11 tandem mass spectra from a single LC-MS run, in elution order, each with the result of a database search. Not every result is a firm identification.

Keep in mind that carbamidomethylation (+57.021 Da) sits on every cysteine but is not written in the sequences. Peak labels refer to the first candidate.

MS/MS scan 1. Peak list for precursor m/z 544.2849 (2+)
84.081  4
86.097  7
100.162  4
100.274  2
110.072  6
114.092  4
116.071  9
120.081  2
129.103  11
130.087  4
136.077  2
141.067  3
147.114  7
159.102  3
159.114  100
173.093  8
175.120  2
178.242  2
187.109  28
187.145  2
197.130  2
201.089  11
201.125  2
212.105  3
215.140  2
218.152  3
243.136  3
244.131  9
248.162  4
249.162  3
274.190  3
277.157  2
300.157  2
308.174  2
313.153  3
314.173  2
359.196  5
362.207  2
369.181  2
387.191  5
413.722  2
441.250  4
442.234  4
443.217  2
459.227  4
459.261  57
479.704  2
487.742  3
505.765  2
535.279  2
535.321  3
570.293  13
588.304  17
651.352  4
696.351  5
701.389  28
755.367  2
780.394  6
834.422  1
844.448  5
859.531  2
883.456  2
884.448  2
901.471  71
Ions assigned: 159.114 -> a(2) | 901.471 -> y(8) | 459.261 -> y(4) | 701.389 -> y(6) | 187.109 -> b(2) | 588.304 -> y(5) | 570.293 -> y(5)-H2O | 201.089 -> int GE[Methyl] | 129.103 -> y(1)-H2O | 244.131 -> b(3) | 173.093 -> int GE[Methyl]-CO | 86.097 -> immonium L/I | 147.114 -> y(1) | 844.448 -> y(7) | 359.196 -> a(4) | 387.191 -> b(4) | 442.234 -> y(4)-NH3 | 84.081 -> immonium K-NH3 | 248.162 -> y(2) | 130.087 -> y(1)-NH3 | 441.250 -> y(4)-H2O | 313.153 -> int PNT | 243.136 -> int IE | 212.105 -> int PN | 314.173 -> int GE[Methyl]I | 443.217 -> int GE[Methyl]IE | 535.279 -> p-H2O(2+) | 300.157 -> int VGE[Methyl] | 413.722 -> y(7)-H2O(2+) | 215.140 -> int IE-CO | 362.207 -> y(3) | 883.456 -> y(8)-H2O | 884.448 -> y(8)-NH3 | 369.181 -> b(4)-H2O
Best candidate: SVGE[Methyl]IEPNTK (probable)

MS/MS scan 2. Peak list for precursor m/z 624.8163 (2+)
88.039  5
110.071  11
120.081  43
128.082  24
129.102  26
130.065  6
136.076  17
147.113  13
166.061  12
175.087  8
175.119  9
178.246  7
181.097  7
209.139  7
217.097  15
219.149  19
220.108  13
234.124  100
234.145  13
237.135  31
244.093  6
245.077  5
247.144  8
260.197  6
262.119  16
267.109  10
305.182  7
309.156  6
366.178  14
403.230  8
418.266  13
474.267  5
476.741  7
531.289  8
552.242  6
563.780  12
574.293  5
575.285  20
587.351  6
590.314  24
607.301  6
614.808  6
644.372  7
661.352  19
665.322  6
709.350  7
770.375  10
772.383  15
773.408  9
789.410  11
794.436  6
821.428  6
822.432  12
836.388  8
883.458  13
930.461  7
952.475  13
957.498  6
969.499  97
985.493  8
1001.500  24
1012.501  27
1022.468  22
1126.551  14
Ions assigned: 120.081 -> immonium F | 237.135 -> b(2) | 1012.501 -> y(8) | 129.102 -> y(1)-H2O | 575.285 -> y(9)(2+) | 366.178 -> b(3) | 883.458 -> y(7) | 147.113 -> y(1) | 110.071 -> immonium H | 770.375 -> y(6) | 209.139 -> a(2) | 260.197 -> y(2)
Best candidate: VHELFAEM[Dioxidation]LK (probable)

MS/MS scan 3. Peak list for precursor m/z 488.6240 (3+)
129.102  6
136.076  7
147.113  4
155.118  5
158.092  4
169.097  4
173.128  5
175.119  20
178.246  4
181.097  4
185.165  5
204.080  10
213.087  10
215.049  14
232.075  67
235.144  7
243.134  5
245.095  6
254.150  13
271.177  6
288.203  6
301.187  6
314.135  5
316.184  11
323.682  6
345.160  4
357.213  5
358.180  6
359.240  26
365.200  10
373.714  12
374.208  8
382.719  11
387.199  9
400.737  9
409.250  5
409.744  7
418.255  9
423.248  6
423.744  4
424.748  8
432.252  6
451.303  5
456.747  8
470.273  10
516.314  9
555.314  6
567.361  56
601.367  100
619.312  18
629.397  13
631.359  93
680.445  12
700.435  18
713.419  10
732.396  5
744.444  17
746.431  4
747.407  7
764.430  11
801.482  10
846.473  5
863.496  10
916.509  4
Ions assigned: 601.367 -> y(5) | 359.240 -> y(3) | 175.119 -> y(1) | 700.435 -> y(6) | 373.714 -> b(7)-H2O(2+) | 764.430 -> b(7) | 382.719 -> b(7)(2+) | 863.496 -> b(8) | 801.482 -> y(7) | 470.273 -> y(4)-H2O | 374.208 -> b(7)-NH3(2+) | 747.407 -> b(7)-NH3 | 323.682 -> b(6)-NH3(2+) | 271.177 -> y(2)-NH3 | 423.248 -> b(8)-H2O(2+) | 432.252 -> b(8)(2+) | 288.203 -> y(2) | 301.187 -> y(5)(2+) | 451.303 -> b(4) | 846.473 -> b(8)-NH3 | 314.135 -> int PDT | 155.118 -> b(1) | 916.509 -> y(8) | 158.092 -> y(1)-NH3 | 423.744 -> b(8)-NH3(2+)
Best candidate: [Delta:H(2)C(2)]-KKPAPDTVIEALR (likely)

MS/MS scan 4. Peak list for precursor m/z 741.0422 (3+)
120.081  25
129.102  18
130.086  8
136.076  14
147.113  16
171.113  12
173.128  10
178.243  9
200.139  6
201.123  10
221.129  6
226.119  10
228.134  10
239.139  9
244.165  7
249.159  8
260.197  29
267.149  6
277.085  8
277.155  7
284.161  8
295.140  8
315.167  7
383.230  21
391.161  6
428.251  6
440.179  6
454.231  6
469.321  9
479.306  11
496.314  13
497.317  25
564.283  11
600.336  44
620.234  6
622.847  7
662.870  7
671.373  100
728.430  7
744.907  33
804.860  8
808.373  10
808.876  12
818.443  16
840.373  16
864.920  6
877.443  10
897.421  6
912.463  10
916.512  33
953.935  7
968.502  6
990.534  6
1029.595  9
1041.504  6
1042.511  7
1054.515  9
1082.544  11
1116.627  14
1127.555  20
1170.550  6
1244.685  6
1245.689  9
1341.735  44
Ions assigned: 671.373 -> y(13)(2+) | 1341.735 -> y(13) | 600.336 -> y(5) | 916.512 -> y(8) | 744.907 -> y(14)(2+) | 260.197 -> y(2) | 120.081 -> immonium F | 129.102 -> y(1)-H2O | 147.113 -> y(1) | 818.443 -> y(15)(2+) | 1116.627 -> y(10) | 171.113 -> b(2) | 226.119 -> int PQ | 201.123 -> int SI | 173.128 -> int SI-CO | 1054.515 -> y(20)(2+) | 1245.689 -> y(12) iso1 | 1029.595 -> y(9) | 130.086 -> y(1)-NH3 | 728.430 -> y(6) | 622.847 -> y(12)(2+) | 391.161 -> int NEF | 454.231 -> int PQDL | 1244.685 -> y(12) | 968.502 -> y(18)(2+) | 440.179 -> b(5)-NH3
Best candidate: IGN[Deamidated]GNEFFPGASISTKPQDLK (probable)

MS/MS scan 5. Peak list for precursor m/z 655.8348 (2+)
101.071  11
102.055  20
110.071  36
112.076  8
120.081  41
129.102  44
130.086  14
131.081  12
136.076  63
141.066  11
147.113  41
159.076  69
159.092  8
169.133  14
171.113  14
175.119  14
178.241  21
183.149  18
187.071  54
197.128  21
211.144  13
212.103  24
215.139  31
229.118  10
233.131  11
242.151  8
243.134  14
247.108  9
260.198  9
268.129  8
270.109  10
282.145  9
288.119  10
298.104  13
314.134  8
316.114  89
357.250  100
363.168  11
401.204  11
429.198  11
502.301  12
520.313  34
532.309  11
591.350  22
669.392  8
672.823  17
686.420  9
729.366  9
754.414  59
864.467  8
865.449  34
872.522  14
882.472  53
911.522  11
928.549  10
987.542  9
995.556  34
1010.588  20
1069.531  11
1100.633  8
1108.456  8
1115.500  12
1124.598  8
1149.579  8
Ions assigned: 357.250 -> y(3) | 316.114 -> b(3) | 159.076 -> a(2) | 136.076 -> immonium Y | 754.414 -> y(6) | 187.071 -> b(2) | 882.472 -> y(7) | 129.102 -> y(1)-H2O | 147.113 -> y(1) | 520.313 -> y(4) | 865.449 -> y(7)-NH3 | 995.556 -> y(8) | 215.139 -> int EI-CO | 591.350 -> y(5) | 102.055 -> immonium E | 183.149 -> int PI-CO | 130.086 -> y(1)-NH3 | 243.134 -> int EI | 298.104 -> b(3)-H2O | 211.144 -> int PI | 502.301 -> y(4)-H2O | 363.168 -> int QYA | 101.071 -> immonium Q | 401.204 -> a(4) | 429.198 -> b(4) | 288.119 -> a(3) | 260.198 -> y(2) | 1124.598 -> y(9) | 242.151 -> int IQ
Best candidate: N[Deamidated]AEIQYAYPIK (confident)

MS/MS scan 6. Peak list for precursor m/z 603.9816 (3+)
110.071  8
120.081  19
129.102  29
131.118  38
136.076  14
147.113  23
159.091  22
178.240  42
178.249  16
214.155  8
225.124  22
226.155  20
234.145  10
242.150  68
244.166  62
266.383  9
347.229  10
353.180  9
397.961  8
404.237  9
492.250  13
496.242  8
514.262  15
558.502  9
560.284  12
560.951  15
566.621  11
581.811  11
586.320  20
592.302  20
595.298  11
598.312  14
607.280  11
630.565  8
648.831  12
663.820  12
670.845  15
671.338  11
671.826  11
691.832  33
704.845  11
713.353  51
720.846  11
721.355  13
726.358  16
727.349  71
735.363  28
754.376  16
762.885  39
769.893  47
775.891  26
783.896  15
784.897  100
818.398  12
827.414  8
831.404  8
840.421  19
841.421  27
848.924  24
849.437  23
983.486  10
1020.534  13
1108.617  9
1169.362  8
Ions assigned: 784.897 -> y(14)(2+) | 242.150 -> b(2) | 244.166 -> y(2) | 129.102 -> y(1)-H2O | 735.363 -> y(13)(2+) | 775.891 -> y(14)-H2O(2+) | 848.924 -> y(15)(2+) | 147.113 -> y(1) | 225.124 -> b(2)-NH3 | 226.155 -> y(2)-H2O | 840.421 -> y(15)-NH3(2+) | 726.358 -> y(13)-H2O(2+) | 670.845 -> y(12)(2+) | 598.312 -> p-NH3(3+) | 136.076 -> immonium Y | 214.155 -> a(2)
Best candidate: LQVEAIEPTTVYALPK with a calcium ion in place of two protons (+37.947 Da) (unlocalised) (possible)

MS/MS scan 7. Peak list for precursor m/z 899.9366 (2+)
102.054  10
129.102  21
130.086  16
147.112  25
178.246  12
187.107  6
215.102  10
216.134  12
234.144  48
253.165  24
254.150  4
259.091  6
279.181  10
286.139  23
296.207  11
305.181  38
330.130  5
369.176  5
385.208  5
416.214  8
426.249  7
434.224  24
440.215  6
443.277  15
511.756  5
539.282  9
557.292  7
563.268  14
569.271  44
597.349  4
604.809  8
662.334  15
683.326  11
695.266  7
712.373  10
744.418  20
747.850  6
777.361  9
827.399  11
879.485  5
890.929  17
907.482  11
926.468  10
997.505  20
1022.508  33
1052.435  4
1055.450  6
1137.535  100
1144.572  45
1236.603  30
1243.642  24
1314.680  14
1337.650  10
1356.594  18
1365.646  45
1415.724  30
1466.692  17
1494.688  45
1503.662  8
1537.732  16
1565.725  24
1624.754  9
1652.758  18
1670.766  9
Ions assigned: 1137.535 -> b(9) | 234.144 -> y(2) | 1494.688 -> b(12) | 1365.646 -> b(11) | 569.271 -> b(9)(2+) | 305.181 -> y(3) | 1022.508 -> b(8) | 1236.603 -> b(10) | 147.112 -> y(1) | 434.224 -> y(4) | 1565.725 -> b(13) | 129.102 -> y(1)-H2O | 744.418 -> b(6) | 1356.594 -> y(12) | 1652.758 -> b(14) | 1466.692 -> a(12) | 890.929 -> p-H2O(2+) | 1537.732 -> a(13) | 130.086 -> y(1)-NH3 | 662.334 -> y(6) | 443.277 -> b(3) | 563.268 -> y(5) | 216.134 -> y(2)-H2O | 683.326 -> b(11)(2+) | 907.482 -> b(7) | 296.207 -> b(2) | 215.102 -> int DV | 1337.650 -> a(11) | 102.054 -> immonium E | 279.181 -> b(2)-NH3 | 777.361 -> y(7) | 1624.754 -> a(14) | 416.214 -> y(4)-H2O | 1503.662 -> y(13) | 695.266 -> int PGFYDD | 426.249 -> b(3)-NH3 | 259.091 -> int EE | 747.850 -> b(12)(2+) | 187.107 -> int DV-CO | 1055.450 -> y(9) | 511.756 -> b(8)(2+) | 330.130 -> int DDV | 879.485 -> a(7) | 597.349 -> b(5)
Best candidate: [Delta:H(2)C(2)]-IRFPGFYDDVEEASK (likely)

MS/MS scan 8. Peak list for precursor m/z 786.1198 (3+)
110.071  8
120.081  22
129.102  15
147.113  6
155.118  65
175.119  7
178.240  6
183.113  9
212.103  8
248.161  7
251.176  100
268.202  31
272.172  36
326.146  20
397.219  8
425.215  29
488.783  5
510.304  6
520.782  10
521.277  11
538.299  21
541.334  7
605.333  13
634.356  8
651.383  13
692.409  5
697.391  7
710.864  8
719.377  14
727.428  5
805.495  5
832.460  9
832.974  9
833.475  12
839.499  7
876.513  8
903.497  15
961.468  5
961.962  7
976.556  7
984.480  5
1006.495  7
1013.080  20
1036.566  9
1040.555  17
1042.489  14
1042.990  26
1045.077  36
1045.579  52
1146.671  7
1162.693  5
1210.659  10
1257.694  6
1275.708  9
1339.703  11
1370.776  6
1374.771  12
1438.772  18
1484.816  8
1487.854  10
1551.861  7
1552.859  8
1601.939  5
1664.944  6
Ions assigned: 251.176 -> b(2)-NH3 | 1045.579 -> y(19)(2+) iso1 | 1045.077 -> y(19)(2+) | 268.202 -> b(2) | 425.215 -> int PNNV | 538.299 -> int PNNVL | 1013.080 -> y(19)-CH4SO(2+) | 326.146 -> int PNN | 1438.772 -> y(13) | 1040.555 -> y(9) | 129.102 -> y(1)-H2O | 903.497 -> y(8) | 719.377 -> y(6) | 651.383 -> int PNNVLI | 605.333 -> y(5) | 833.475 -> y(15)(2+) iso1 | 1374.771 -> y(13)-CH4SO | 1339.703 -> y(12) | 520.782 -> y(9)(2+) | 1487.854 -> y(14)-CH4SO | 1210.659 -> y(11) | 832.460 -> y(7) | 1036.566 -> y(19)-NH3(2+) | 832.974 -> y(15)(2+) | 1275.708 -> y(12)-CH4SO | 876.513 -> b(16)(2+) | 212.103 -> int PN | 1552.859 -> y(14) iso1 | 110.071 -> immonium H | 839.499 -> y(8)-CH4SO | 541.334 -> y(5)-CH4SO | 1551.861 -> y(14) | 976.556 -> y(9)-CH4SO | 1146.671 -> y(11)-CH4SO | 248.161 -> y(2) | 1664.944 -> y(15) | 147.113 -> y(1) | 805.495 -> b(7) | 727.428 -> b(13)(2+) | 488.783 -> y(9)-CH4SO(2+) | 692.409 -> b(6)
Best candidate: [Delta:H(2)C(2)]-LKPNNVLIVEGIHALNPM[Oxidation]LTK (likely)

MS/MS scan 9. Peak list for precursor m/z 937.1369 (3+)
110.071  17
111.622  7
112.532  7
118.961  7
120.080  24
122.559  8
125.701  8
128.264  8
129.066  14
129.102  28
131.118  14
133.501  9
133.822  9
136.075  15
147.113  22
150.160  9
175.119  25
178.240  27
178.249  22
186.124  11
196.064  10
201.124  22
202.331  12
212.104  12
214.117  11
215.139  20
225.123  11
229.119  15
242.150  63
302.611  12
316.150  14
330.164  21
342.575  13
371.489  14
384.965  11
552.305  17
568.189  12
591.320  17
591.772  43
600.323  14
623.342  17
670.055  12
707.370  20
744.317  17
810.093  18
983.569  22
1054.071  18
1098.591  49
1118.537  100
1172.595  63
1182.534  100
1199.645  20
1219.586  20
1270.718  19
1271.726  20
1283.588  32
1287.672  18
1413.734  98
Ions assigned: 1118.537 -> y(10)-CH4SO | 1182.534 -> y(10) | 1413.734 -> b(12) | 242.150 -> b(2) | 1098.591 -> b(9) | 591.772 -> y(10)(2+) | 1283.588 -> y(11) | 129.102 -> y(1)-H2O | 120.080 -> immonium F | 201.124 -> int TV | 147.113 -> y(1) | 983.569 -> b(8) | 330.164 -> int DIT | 707.370 -> b(12)(2+) | 1219.586 -> y(21)-NH3(2+) | 215.139 -> int IT | 1199.645 -> b(10) | 591.320 -> b(10)-H2O(2+) | 552.305 -> y(4) | 623.342 -> y(5) | 136.075 -> immonium Y | 229.119 -> int DI | 316.150 -> int VDT | 600.323 -> b(10)(2+) | 225.123 -> b(2)-NH3
Best candidate: IQLERPFVDTVDITPDEAM[Oxidation]ALYEK (possible); IQIERPFVDTVDITPDEAM[Oxidation]ALYEK (possible)

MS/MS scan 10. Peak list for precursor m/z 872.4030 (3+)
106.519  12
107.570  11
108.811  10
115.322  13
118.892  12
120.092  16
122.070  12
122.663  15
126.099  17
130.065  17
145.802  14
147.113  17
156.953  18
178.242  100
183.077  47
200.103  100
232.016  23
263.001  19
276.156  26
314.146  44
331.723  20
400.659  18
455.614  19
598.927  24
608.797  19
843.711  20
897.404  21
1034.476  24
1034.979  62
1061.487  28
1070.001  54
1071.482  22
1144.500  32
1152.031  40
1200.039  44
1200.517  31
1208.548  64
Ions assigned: nothing assigned
Best candidate: unknown

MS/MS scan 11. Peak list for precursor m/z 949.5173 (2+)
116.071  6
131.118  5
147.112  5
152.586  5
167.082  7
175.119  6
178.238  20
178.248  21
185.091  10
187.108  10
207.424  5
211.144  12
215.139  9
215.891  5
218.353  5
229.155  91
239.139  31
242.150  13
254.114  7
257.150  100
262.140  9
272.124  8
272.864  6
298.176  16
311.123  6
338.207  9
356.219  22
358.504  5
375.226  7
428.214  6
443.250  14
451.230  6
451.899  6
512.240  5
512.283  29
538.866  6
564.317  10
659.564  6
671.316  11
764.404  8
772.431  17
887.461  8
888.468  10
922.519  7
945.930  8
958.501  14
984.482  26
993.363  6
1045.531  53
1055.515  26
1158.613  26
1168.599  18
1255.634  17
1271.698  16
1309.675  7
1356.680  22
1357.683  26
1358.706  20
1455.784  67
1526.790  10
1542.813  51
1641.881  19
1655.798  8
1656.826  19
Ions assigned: 257.150 -> b(2) | 229.155 -> a(2) | 1455.784 -> y(13) | 1045.531 -> y(9) | 1542.813 -> y(14) | 239.139 -> b(2)-H2O | 512.283 -> y(4) | 1158.613 -> y(10) | 356.219 -> b(3) | 1641.881 -> y(15) | 772.431 -> y(6) | 1271.698 -> y(11) | 298.176 -> int PSL | 443.250 -> b(4) | 958.501 -> y(8) | 187.108 -> int VS | 185.091 -> int SP | 262.140 -> y(2) | 338.207 -> b(3)-H2O | 887.461 -> y(7) | 272.124 -> int SPS | 375.226 -> y(3) | 167.082 -> int SP-H2O | 922.519 -> b(9)-H2O | 254.114 -> int SPS-H2O | 116.071 -> a(1) | 147.112 -> y(1)
Best candidate: [Acetyl]-TLVSPSLLSADFLHLDK (probable)

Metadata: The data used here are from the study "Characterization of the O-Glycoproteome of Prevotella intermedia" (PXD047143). The biological source of the sample is Prevotella intermedia ATCC 25611 = DSM 20706. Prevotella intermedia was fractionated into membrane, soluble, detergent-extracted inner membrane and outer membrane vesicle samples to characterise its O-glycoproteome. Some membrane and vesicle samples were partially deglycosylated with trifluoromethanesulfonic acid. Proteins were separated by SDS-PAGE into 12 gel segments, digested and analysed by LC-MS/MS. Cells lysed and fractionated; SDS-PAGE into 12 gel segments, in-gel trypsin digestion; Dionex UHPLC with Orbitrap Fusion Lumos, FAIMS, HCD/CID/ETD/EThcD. The sample: strain: ATCC 25611. enzyme=trypsin. Tandem mass spectra were obtained on Orbitrap Fusion Lumos by means of HCD fragmentation.